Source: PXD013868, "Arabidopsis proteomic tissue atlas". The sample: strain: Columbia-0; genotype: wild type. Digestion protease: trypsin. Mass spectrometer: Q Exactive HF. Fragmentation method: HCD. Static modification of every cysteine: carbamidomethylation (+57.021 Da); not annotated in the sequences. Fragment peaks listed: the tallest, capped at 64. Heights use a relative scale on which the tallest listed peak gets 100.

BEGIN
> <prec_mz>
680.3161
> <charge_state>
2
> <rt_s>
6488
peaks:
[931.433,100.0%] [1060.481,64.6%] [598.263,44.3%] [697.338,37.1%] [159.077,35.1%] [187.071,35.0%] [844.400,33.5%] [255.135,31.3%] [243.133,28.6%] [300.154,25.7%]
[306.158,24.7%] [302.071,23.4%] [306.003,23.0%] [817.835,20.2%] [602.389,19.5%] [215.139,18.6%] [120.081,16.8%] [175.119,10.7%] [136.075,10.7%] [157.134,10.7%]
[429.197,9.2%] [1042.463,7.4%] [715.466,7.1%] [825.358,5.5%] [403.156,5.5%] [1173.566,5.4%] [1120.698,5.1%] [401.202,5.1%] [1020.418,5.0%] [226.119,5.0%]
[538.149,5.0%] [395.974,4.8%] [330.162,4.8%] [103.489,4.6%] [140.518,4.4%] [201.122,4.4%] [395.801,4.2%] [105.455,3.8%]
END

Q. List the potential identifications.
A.
1. N(deam)ALESFVYEMR (very strong)

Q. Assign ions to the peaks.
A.
immonium F: 120.08
immonium Y: 136.08
a2: 159.08
y1: 175.12
b2: 187.07
int. LE-CO: 215.14
int. LE: 243.13
b3: 300.15
y2: 306.16
a4: 401.20
b4: 429.20
y4: 598.26
y5: 697.34
y6: 844.40
y7: 931.43
y8-H2O: 1042.46
y8: 1060.48
y9: 1173.57

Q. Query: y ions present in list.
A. y1, y2, y4, y5, y6, y7, y8 and y9.

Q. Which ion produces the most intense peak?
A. m/z 931.433: y7, the last 7 residues (SFVYEMR), charge 1+.